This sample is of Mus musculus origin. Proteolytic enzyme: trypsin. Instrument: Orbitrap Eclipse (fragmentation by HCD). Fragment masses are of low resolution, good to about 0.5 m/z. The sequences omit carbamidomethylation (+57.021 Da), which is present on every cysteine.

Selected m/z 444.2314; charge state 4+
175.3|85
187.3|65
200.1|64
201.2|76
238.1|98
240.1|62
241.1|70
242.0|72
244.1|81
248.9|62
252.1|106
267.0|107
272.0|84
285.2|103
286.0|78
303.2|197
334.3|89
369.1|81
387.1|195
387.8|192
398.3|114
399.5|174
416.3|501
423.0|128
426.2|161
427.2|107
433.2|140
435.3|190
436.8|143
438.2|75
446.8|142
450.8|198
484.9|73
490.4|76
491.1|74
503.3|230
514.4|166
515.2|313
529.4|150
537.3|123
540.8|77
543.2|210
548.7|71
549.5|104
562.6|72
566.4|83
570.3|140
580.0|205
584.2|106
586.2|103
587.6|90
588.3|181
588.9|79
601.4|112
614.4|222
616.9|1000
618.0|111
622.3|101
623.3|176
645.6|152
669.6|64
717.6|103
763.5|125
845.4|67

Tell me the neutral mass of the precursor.
The value is 1772.896 Da, the product of (m/z − 1.00728) and 4.

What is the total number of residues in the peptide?
Its length is 14 residues.

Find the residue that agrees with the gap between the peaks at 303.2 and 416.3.
The spacing of 113.1 matches leucine or isoleucine (L/I), whose residue mass is 113.1.

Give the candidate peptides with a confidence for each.
HEVHFLHEESILQR
Assignment confidence: 99%
Other contenders: none close

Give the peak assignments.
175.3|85 ?
187.3|65 ?
200.1|64 ?
201.2|76 ?
238.1|98 ?
240.1|62 ?
241.1|70 ?
242.0|72 ?
244.1|81 ?
248.9|62 ?
252.1|106 b4++
267.0|107 b2
272.0|84 ?
285.2|103 ?
286.0|78 ?
303.2|197 y2
334.3|89 ?
369.1|81 ?
387.1|195 ?
387.8|192 ?
398.3|114 y3-H2O
399.5|174 ?
416.3|501 y3
423.0|128 ?
426.2|161 ?
427.2|107 ?
433.2|140 ?
435.3|190 ?
436.8|143 ?
438.2|75 ?
446.8|142 ?
450.8|198 b7++
484.9|73 ?
490.4|76 ?
491.1|74 ?
503.3|230 b4
514.4|166 ?
515.2|313 b8++
529.4|150 y4
537.3|123 ?
540.8|77 ?
543.2|210 ?
548.7|71 ?
549.5|104 ?
562.6|72 ?
566.4|83 ?
570.3|140 ?
580.0|205 b9++
584.2|106 ?
586.2|103 ?
587.6|90 ?
588.3|181 ?
588.9|79 ?
601.4|112 ?
614.4|222 b10-H2O++
616.9|1000 ?
618.0|111 ?
622.3|101 a5
623.3|176 b10++
645.6|152 ?
669.6|64 ?
717.6|103 ?
763.5|125 ?
845.4|67 ?

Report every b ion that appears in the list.
b2, b4, b7, b8, b9 and b10.

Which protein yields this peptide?
DNA mismatch repair protein Mlh1 (Mlh1, Q9JK91), residues 312 to 325.